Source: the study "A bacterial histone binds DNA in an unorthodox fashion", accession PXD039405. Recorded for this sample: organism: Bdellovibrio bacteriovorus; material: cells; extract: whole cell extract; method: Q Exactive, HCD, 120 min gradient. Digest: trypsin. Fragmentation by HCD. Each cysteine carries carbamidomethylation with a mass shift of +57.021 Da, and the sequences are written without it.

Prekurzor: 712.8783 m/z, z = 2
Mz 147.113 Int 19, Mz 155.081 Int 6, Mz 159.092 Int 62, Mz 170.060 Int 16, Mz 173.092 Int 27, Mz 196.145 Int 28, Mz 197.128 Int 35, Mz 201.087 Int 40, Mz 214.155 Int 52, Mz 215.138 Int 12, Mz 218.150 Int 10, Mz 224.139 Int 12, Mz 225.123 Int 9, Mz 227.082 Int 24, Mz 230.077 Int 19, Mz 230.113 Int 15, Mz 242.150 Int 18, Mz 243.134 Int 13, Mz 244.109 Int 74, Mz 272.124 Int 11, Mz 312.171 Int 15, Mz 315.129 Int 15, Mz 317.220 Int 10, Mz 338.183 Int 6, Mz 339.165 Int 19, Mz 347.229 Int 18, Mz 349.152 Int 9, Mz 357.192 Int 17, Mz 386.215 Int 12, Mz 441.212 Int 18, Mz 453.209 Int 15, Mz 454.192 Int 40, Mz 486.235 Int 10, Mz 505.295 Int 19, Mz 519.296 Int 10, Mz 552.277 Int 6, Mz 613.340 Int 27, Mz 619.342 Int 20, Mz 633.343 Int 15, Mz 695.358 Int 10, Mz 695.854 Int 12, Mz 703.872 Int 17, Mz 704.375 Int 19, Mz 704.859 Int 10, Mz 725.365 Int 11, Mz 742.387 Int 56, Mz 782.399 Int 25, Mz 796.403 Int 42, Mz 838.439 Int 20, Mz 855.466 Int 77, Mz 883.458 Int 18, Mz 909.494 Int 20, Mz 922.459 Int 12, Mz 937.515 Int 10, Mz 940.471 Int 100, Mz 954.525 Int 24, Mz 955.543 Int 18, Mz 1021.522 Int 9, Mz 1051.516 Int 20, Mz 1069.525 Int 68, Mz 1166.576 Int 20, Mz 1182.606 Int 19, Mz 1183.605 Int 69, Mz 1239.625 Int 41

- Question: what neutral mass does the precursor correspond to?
  It comes to 1423.742 Da, via (m/z − 1.00728) × 2.

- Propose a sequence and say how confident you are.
  QINDVIENIRPN
Certainty: high
Could also be: n/a

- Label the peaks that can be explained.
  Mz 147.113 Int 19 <?>, Mz 155.081 Int 6 <?>, Mz 159.092 Int 62 <?>, Mz 170.060 Int 16 <?>, Mz 173.092 Int 27 <?>, Mz 196.145 Int 28 <?>, Mz 197.128 Int 35 <?>, Mz 201.087 Int 40 <?>, Mz 214.155 Int 52 <a2>, Mz 215.138 Int 12 <?>, Mz 218.150 Int 10 <?>, Mz 224.139 Int 12 <b2-H2O>, Mz 225.123 Int 9 <b2-NH3>, Mz 227.082 Int 24 <?>, Mz 230.077 Int 19 <?>, Mz 230.113 Int 15 <y2>, Mz 242.150 Int 18 <b2>, Mz 243.134 Int 13 <?>, Mz 244.109 Int 74 <?>, Mz 272.124 Int 11 <?>, Mz 312.171 Int 15 <?>, Mz 315.129 Int 15 <?>, Mz 317.220 Int 10 <?>, Mz 338.183 Int 6 <b3-H2O>, Mz 339.165 Int 19 <b3-NH3>, Mz 347.229 Int 18 <?>, Mz 349.152 Int 9 <?>, Mz 357.192 Int 17 <?>, Mz 386.215 Int 12 <y3>, Mz 441.212 Int 18 <?>, Mz 453.209 Int 15 <b4-H2O>, Mz 454.192 Int 40 <b4-NH3>, Mz 486.235 Int 10 <?>, Mz 505.295 Int 19 <?>, Mz 519.296 Int 10 <?>, Mz 552.277 Int 6 <b5-H2O>, Mz 613.340 Int 27 <y5>, Mz 619.342 Int 20 <?>, Mz 633.343 Int 15 <?>, Mz 695.358 Int 10 <?>, Mz 695.854 Int 12 <?>, Mz 703.872 Int 17 <precursor-H2O^2>, Mz 704.375 Int 19 <precursor-H2O^2 iso1>, Mz 704.859 Int 10 <?>, Mz 725.365 Int 11 <y6-NH3>, Mz 742.387 Int 56 <y6>, Mz 782.399 Int 25 <?>, Mz 796.403 Int 42 <?>, Mz 838.439 Int 20 <y7-NH3>, Mz 855.466 Int 77 <y7>, Mz 883.458 Int 18 <?>, Mz 909.494 Int 20 <?>, Mz 922.459 Int 12 <?>, Mz 937.515 Int 10 <y8-NH3>, Mz 940.471 Int 100 <?>, Mz 954.525 Int 24 <y8>, Mz 955.543 Int 18 <?>, Mz 1021.522 Int 9 <b9-H2O>, Mz 1051.516 Int 20 <?>, Mz 1069.525 Int 68 <?>, Mz 1166.576 Int 20 <y10-NH3>, Mz 1182.606 Int 19 <?>, Mz 1183.605 Int 69 <y10>, Mz 1239.625 Int 41 <?>

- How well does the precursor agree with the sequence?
  Error in ppm: +0.1 (calculated m/z 712.8782).

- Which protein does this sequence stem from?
  Type II secretion system protein (AZI85_05950, A0A150WFN8, Bdellovibrio bacteriovorus), residues 53 to 64 (shared; other genes: 2).

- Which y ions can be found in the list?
  y2, y3, y5, y6, y7, y8 and y10.

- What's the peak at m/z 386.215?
  The peak at m/z 386.215 belongs to y3, i.e. the last 3 residues (RPN), charge 1+.